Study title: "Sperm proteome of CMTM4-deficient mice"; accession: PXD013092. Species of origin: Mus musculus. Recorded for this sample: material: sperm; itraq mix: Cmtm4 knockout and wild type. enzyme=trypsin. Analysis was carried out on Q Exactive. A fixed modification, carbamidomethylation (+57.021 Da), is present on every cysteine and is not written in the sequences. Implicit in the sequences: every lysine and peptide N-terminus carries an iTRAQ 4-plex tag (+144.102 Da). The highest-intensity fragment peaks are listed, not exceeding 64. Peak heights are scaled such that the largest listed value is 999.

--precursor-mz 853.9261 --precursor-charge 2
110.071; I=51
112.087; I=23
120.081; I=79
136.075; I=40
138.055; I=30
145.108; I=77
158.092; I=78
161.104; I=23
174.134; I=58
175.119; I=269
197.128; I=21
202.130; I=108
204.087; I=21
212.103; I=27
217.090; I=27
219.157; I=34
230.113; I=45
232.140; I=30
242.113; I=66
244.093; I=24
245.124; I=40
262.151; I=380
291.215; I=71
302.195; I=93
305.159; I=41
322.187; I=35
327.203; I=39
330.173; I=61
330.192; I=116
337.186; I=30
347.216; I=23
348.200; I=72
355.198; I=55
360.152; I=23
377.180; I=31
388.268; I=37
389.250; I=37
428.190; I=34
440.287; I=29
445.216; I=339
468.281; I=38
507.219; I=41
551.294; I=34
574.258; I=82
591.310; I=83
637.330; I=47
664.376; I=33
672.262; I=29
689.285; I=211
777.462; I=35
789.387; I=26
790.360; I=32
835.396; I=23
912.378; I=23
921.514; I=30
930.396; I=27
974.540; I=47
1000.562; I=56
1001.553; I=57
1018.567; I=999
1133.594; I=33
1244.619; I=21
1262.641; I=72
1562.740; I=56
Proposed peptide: GQN(deam)EDPGSLLTQFR (99%)
Theoretical neutral mass: 1705.8393 Da
Protein match: Amino acid transporter heavy chain SLC3A2 (Slc3a2, P10852)
Protein positions: 404-417
Identified fragments:
- Imm-R-NH3, 112.087
- Imm-F, 120.081
- cleaved tag, 145.108
- y1-NH3, 158.092
- a1, 174.134
- y1, 175.119
- b1, 202.130
- internal-TQ-H2O, 212.103
- internal-TQ, 230.113
- internal-PGS, 242.113
- internal-QN(deam), 244.093
- a2, 302.195
- y2-NH3, 305.159
- y2, 322.187
- b2, 330.192
- internal-PGSL, 355.198
- internal-TQF, 377.180
- b3-NH3, 428.190
- b3, 445.216
- internal-PGSLL, 468.281
- y4, 551.294
- b4, 574.258
- y5, 664.376
- b5-NH3, 672.262
- b5, 689.285
- y6, 777.462
- b8-H2O, 912.378
- y8, 921.514
- b8, 930.396
- y9-H2O, 1000.562
- y9, 1018.567
- y10, 1133.594
- y11-H2O, 1244.619
- y11, 1262.641